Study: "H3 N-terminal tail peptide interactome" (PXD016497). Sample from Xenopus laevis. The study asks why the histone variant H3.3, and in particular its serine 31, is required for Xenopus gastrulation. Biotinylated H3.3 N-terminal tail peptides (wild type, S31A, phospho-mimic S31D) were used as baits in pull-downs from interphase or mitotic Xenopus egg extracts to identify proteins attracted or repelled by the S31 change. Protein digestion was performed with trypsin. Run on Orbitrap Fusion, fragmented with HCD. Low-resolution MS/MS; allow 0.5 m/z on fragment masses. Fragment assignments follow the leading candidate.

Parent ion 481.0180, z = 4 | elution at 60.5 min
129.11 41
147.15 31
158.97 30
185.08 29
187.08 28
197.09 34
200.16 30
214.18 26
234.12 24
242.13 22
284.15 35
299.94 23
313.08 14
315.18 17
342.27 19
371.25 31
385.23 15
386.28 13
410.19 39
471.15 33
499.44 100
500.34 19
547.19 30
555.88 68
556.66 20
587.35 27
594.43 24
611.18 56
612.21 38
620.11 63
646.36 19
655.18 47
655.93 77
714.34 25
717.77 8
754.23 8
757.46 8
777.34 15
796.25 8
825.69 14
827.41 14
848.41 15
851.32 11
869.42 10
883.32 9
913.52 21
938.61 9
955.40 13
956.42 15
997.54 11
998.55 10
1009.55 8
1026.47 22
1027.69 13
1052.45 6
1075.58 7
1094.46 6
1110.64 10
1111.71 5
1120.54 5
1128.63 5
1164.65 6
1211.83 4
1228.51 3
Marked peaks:
m/z 147.15: y1
m/z 284.15: y2
m/z 997.54: y8
m/z 499.44: y8^2
m/z 1110.64: y9
m/z 555.88: y9^2
m/z 371.25: y9^3
m/z 620.11: y10^2
m/z 655.18: y11^2
m/z 242.13: b2
m/z 313.08: b3
m/z 342.27: b7^2
m/z 129.11: y1-18
m/z 646.36: y11-18^2
m/z 410.19: b4-18
m/z 594.43: b6-18
m/z 214.18: a2
m/z 1111.71: y9 M+1
First choice: QLADALAQLSIRDELHK (near certain, 99%)
Error: +0.0 ppm
Cleavages seen: 8 of 16
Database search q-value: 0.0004
Stretches of unproven order: Q1-L2, D4-L6, S10-L15